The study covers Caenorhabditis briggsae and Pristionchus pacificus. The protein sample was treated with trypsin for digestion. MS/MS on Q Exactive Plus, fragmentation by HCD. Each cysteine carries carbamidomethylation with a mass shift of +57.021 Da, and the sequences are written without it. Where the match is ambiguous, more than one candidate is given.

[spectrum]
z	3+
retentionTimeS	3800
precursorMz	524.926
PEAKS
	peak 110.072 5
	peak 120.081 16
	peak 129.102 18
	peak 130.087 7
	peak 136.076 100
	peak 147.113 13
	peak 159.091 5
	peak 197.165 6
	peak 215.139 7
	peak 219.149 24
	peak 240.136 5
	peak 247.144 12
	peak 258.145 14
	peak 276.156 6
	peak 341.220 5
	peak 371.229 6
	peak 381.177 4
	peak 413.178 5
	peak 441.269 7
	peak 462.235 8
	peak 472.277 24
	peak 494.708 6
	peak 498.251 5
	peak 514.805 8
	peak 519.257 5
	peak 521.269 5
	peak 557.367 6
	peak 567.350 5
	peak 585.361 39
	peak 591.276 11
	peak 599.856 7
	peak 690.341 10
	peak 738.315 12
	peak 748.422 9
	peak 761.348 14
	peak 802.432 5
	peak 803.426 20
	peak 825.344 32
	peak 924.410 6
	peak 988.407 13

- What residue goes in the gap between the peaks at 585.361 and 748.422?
  The spacing comes out at 163.061. That corresponds to tyrosine (Y), residue mass 163.063.

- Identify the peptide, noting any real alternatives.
  KETLLYSM(ox)EWEK (prob. 99%)

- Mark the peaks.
  136.076 [imm Y], 585.361 [b(5)], 825.344 [y(6)], 472.277 [b(4)], 129.102 [y(1)-18], 761.348 [y(6)-64], 258.145 [b(2)], 988.407 [y(7)], 147.113 [y(1)], 738.315 [y(5)], 591.276 [y(4)], 748.422 [b(6)], 462.235 [y(3)], 130.087 [y(1)-17], 215.139 [internal TL], 557.367 [a(5)], 494.708 [y(7)^2+], 924.410 [y(7)-64], 276.156 [y(2)], 567.350 [b(5)-18], 240.136 [b(2)-18], 519.257 [precursor-17^3+], 413.178 [y(6)^2+], 159.091 [imm W], 381.177 [y(6)-64^2+]

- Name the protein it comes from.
  Uncharacterized protein (WBGene00103107, A0A454XRW9, Pristionchus pacificus), residues 328 to 339; number of other genes with the same peptide: 2.

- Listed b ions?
  b2, b4, b5 and b6.

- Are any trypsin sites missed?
  Missed sites: 1, after K1.